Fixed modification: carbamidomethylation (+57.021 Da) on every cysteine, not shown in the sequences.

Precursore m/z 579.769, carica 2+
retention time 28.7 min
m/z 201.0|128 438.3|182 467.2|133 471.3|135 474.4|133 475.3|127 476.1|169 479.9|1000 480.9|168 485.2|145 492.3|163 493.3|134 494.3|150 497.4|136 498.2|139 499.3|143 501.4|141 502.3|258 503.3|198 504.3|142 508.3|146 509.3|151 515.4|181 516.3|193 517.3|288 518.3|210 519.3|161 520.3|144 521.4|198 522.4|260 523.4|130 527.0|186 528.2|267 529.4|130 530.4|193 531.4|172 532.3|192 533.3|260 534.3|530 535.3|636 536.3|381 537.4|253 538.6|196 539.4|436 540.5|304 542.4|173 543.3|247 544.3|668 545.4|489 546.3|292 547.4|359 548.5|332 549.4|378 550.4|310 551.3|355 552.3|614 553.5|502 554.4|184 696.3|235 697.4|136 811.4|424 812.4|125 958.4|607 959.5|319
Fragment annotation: 438.3 = y3 +YKK; 696.3 = y5 +EE; 811.4 = y6 +D; 958.4 = y7 +F; 479.9 = y7 2+; 544.3 = y8 2+ +E; 201.0 = b2 +AE; 697.4 = y5 iso1; 812.4 = y6 iso1; 959.5 = y7 iso1
Call: AEFDEEYKK 99%
Mods: none | Calculated mass: 1157.5241 Da | Share of listed intensity explained: 23% | From protein: Uncharacterized protein (TCDM_10700, V5B6S0) | Protein's organism: Trypanosoma cruzi | Stretches of unproven order: Y7-K9

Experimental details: Sample species: Trypanosoma cruzi Dm28c. Experimental condition: strain: Dm28c; genotype: wild type. Peptides were generated by digestion with trypsin. Instrument: LTQ Orbitrap XL ETD. Fragment masses are of low resolution, good to about 0.5 m/z.